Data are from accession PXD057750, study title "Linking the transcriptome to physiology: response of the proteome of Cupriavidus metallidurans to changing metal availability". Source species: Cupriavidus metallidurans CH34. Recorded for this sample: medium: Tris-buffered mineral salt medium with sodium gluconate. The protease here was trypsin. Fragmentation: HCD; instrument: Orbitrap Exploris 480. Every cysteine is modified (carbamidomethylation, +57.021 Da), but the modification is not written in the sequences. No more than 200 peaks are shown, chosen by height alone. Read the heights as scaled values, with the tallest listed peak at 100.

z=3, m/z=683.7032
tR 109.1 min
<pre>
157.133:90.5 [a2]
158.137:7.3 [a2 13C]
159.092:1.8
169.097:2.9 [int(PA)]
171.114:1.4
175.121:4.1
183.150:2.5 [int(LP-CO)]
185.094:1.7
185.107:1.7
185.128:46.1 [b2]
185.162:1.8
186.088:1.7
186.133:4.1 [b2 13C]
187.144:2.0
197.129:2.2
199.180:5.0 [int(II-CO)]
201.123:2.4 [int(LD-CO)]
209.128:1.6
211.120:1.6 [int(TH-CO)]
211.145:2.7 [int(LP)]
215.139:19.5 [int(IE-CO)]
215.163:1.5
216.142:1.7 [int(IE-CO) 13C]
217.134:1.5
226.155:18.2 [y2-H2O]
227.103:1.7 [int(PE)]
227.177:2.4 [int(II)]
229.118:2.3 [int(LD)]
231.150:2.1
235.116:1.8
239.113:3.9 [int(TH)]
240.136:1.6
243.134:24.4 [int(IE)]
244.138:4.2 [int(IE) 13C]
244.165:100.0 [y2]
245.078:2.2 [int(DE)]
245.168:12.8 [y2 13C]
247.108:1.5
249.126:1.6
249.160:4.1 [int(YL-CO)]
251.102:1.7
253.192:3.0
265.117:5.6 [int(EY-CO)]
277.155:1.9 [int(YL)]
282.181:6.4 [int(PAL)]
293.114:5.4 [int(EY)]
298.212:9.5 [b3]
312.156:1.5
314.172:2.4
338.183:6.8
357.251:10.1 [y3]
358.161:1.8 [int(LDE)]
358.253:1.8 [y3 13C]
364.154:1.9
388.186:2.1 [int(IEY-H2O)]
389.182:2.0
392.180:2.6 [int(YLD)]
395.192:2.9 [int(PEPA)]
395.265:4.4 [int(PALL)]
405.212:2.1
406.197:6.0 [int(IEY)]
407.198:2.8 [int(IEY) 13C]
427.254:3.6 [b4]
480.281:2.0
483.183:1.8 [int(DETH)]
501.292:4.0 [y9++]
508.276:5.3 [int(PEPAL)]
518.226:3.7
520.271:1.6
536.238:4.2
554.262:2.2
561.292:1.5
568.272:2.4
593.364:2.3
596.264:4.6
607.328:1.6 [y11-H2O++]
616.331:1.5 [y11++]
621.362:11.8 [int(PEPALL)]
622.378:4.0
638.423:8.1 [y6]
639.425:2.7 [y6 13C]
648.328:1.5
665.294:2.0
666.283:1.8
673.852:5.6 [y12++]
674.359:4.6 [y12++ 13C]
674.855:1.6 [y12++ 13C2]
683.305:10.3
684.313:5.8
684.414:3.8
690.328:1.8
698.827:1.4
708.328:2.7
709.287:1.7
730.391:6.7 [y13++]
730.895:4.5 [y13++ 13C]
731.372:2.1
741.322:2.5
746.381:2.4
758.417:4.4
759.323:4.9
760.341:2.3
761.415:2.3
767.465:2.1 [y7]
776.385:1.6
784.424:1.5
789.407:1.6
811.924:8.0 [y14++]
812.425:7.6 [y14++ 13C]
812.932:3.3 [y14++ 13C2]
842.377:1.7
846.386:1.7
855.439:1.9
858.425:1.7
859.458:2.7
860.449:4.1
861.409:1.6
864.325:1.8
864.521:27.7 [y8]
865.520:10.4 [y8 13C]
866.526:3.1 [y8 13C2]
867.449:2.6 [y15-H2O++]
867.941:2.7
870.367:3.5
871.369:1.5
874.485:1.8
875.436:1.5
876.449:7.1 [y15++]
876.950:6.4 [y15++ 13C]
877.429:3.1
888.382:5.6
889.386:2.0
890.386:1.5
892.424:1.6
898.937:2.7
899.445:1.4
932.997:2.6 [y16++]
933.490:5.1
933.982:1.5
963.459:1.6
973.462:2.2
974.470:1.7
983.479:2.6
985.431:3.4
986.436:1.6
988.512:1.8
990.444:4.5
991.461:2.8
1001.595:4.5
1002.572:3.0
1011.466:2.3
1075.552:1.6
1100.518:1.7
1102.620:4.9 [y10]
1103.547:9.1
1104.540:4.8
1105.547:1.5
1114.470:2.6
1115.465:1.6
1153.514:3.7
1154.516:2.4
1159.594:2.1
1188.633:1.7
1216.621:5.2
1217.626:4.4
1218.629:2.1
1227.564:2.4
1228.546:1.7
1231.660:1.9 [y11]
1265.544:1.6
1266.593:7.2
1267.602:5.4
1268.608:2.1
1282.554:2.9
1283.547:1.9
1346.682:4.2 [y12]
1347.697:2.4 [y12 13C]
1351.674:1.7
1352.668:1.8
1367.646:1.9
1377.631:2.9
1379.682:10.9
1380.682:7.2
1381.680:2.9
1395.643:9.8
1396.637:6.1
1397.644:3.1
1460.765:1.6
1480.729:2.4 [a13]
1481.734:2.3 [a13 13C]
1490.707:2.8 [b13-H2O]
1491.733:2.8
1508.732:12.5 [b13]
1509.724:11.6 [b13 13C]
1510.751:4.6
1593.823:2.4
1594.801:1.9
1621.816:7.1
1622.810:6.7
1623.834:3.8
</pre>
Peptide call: AIIEYLDETHPEPALLPK
Confidence: 99%
PTMs: none
Formula: C95H149N21O29
Intensity explained: 62%
Cleavages seen: 14 of 17
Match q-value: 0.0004
Protein match: Maleylacetoacetate isomerase (maiA, Q1LRR0)
Measured neutral mass: 2048.088 Da